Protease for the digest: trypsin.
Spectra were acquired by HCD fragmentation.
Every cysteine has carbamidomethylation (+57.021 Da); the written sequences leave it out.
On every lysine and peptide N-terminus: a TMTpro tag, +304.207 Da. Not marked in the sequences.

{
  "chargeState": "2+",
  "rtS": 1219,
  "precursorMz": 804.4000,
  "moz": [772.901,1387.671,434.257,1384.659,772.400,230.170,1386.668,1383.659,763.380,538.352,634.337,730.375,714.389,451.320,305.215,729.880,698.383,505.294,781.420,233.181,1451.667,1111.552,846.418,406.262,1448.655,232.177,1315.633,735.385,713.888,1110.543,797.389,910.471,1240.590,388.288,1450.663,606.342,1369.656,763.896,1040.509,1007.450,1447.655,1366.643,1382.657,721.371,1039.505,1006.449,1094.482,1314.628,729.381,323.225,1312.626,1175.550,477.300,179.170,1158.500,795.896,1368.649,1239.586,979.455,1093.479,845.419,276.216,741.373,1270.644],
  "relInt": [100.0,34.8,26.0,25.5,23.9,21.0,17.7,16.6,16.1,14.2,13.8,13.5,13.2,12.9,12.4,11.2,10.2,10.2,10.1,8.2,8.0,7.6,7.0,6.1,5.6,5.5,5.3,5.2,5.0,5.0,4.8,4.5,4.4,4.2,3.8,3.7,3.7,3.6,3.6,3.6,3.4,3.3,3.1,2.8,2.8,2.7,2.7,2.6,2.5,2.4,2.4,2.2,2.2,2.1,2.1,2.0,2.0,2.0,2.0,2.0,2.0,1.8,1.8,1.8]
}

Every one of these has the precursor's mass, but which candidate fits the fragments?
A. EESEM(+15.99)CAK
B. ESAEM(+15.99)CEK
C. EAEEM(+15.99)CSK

Answer: C
Matches (b and y ions) = 2 for A, 3 for B and 8 for C.

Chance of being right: 0.99
Ion assignments: y1 +K (451.320) | y2 +S (538.352) | y3 +C (698.383) | y4 +M(+15.99) (845.419) | b1 +E (434.257) | b2 +A (505.294) | b3 +E (634.337) | b4 +E (763.380) | y4-CH4SO (781.420) | y6-CH4SO (1039.505) | y7-CH4SO (1110.543) | b5-CH4SO (846.418) | b6-CH4SO (1006.449) | b7-CH4SO (1093.479) | a1 (406.262) | a2 (477.300) | a3 (606.342) | a4 (735.385) | prec-CH4SO++ (772.400) | whole tag (305.215) | y6-CH4SO isotope (1040.509) | b7-CH4SO isotope (1094.482)